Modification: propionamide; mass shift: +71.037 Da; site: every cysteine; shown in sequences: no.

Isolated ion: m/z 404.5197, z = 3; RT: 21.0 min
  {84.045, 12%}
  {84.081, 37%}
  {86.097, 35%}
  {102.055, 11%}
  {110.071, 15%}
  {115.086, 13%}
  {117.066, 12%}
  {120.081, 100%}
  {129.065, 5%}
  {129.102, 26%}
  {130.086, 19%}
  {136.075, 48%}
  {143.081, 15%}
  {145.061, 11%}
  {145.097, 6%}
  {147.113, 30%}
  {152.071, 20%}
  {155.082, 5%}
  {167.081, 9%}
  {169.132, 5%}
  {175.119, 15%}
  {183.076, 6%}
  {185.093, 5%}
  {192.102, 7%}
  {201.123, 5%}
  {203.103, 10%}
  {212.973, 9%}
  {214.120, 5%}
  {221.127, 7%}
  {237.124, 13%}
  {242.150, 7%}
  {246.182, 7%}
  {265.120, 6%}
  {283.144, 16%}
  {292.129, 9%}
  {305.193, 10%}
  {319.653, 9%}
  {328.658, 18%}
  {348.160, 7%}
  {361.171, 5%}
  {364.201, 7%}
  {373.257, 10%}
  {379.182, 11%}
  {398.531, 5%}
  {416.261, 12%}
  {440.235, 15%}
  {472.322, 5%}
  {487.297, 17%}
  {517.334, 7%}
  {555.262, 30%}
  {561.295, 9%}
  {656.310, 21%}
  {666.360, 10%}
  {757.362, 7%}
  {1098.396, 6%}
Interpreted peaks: 110.07 -> H immonium, 117.07 -> a2, 120.08 -> F immonium, 136.08 -> Y immonium, 145.06 -> b2, 175.12 -> y1, 185.09 -> TT-18 internal, 203.10 -> TT internal, 237.12 -> YT-28 internal, 265.12 -> YT internal, 292.13 -> b3, 319.65 -> y6-18^2, 328.66 -> y6^2, 379.18 -> y7^2, 440.24 -> y4, 555.26 -> y5, 656.31 -> y6, 757.36 -> y7
Sequences that fit:
  SGFYTTN[Deamidated]GHAR (99%)
PTMs: deamidation on N7; Elemental formula: C52H74N16O18; Theoretical neutral mass: 1210.5367 Da; Precursor error: +0.5 ppm; Matched intensity: 46%; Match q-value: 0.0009; From protein: N-acetylgalactosamine-6-sulfatase (GALNS, A0AAA9U1E9); Order taken from the database: S1-G2, G8-A10

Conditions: This sample is of Bos taurus origin. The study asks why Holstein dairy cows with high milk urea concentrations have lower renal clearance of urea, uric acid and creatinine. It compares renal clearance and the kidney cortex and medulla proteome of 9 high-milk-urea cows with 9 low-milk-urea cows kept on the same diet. Sample details: strain: German Holstein; material: kidney cortex and medulla; medium: total mixed ration, 15% crude protein. Digestion enzyme: trypsin. Source instrument: Q Exactive HF.